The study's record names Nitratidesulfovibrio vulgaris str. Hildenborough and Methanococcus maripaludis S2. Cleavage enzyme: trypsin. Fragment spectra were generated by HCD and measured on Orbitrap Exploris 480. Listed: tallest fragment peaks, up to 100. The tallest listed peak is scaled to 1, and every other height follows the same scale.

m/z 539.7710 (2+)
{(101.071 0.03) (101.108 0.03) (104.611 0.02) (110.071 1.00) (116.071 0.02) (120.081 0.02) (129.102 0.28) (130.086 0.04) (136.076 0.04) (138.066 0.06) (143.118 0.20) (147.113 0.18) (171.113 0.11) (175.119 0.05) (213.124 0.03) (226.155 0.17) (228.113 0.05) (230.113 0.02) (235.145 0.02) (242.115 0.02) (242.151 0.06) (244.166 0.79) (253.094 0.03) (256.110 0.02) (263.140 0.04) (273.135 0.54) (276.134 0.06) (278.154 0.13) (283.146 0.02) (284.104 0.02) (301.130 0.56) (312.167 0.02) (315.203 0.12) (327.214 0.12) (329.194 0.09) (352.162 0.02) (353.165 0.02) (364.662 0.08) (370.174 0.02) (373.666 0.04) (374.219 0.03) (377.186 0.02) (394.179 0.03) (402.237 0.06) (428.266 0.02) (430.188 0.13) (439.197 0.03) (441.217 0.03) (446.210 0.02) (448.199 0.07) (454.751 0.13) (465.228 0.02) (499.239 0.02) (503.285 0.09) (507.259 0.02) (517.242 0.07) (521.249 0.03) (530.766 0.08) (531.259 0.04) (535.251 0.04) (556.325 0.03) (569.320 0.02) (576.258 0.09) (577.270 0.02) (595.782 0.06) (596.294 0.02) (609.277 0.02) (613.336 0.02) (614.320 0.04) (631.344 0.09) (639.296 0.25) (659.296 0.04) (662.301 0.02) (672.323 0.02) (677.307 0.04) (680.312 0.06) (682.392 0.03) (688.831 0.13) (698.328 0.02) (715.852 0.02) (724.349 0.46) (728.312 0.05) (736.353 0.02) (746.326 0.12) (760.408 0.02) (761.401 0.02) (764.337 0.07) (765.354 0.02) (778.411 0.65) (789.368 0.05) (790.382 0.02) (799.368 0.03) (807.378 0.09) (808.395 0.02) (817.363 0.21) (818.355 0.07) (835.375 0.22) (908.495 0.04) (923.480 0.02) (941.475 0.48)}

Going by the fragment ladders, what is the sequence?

Neutral mass 1077.527 Da (precursor m/z 539.7710, 2+).

Here is the y series, read from the C-terminus and starting from water plus a proton (19.018):
y1 147.113: +128.095 = K
y2 244.166: +97.053 = P
y3 315.203: +71.037 = A
y4 402.237: +87.034 = S
y5 503.285: +101.048 = T
y6 631.344: +128.059 = Q
y7 778.411: +147.067 = F
y8 941.475: +163.064 = Y
MH+ exceeds the last y ion by 137.06, corresponding to H

b-ion series, N-terminus onward, starting at 1.007 (a proton):
b2 301.130: +300.123 = a mass that would fit H + Y, or N + W
b3 448.199: +147.069 = F
b4 576.258: +128.059 = Q
b5 677.307: +101.049 = T
b6 764.337: +87.030 = S
b7 835.375: +71.038 = A
Gap from the last b ion to MH+ - H2O: 225.15 = a mass that would fit K + P

Peptide: HYFQTSAPK | calculated mass: 1077.524 Da.

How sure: 99%
Peaks accounted for:
147.113  y1
244.166  y2
315.203  y3
402.237  y4
503.285  y5
631.344  y6
778.411  y7
941.475  y8
301.130  b2
448.199  b3
576.258  b4
677.307  b5
764.337  b6
835.375  b7
129.102  y1-H2O
130.086  y1-NH3
226.155  y2-H2O
613.336  y6-H2O
614.320  y6-NH3
760.408  y7-H2O
430.188  b3-H2O
659.296  b5-H2O
746.326  b6-H2O
373.666  b6-H2O²⁺
817.363  b7-H2O
818.355  b7-NH3
273.135  a2
807.378  a7
530.766  p-H2O²⁺
531.259  p-NH3²⁺
230.113  internal QT
276.134  internal FQ
439.197  internal YFQ
101.071  imm Q
101.108  imm K
110.071  imm H
120.081  imm F
136.076  imm Y